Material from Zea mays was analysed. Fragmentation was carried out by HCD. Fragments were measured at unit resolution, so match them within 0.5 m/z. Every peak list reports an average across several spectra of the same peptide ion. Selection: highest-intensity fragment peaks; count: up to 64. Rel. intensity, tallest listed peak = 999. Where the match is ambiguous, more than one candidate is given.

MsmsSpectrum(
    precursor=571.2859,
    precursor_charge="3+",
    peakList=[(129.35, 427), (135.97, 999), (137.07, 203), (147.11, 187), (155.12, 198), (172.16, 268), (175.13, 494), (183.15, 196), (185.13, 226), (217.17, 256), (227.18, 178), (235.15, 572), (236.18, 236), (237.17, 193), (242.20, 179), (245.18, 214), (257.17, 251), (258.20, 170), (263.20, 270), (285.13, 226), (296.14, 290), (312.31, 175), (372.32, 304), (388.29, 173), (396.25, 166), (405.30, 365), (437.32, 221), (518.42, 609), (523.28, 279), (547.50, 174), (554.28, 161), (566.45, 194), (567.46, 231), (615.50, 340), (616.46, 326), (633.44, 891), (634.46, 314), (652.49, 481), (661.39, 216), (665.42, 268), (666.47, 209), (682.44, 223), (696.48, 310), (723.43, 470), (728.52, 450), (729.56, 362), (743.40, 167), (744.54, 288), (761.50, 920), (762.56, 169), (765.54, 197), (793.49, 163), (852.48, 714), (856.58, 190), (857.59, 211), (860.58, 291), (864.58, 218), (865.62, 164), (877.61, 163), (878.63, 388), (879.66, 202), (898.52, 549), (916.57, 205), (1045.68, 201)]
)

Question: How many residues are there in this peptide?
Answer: 15 residues.

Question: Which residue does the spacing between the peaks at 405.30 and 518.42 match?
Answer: The separation is 113.12, consistent with leucine or isoleucine (L/I) at residue mass 113.08.

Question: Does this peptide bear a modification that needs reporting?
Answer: None to report.

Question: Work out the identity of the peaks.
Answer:
y1 175.13
y3-NH3 388.29
y3 405.30
y4 518.42
b5 523.28
y5 633.44
y5 isotope 634.46
b6 652.49
b7 723.43
y6 761.50
y6 isotope 762.56
b8 852.48
y7 860.58

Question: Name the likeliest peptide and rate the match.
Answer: VHSQAEAEVQDIMVR
Estimated confidence: high, 99%

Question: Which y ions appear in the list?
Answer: y1, y3, y4, y5, y6 and y7.

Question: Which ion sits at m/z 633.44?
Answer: m/z 633.44 is y5: the last 5 residues (DIMVR), charge 1+.

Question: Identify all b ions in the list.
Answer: b5, b6, b7 and b8.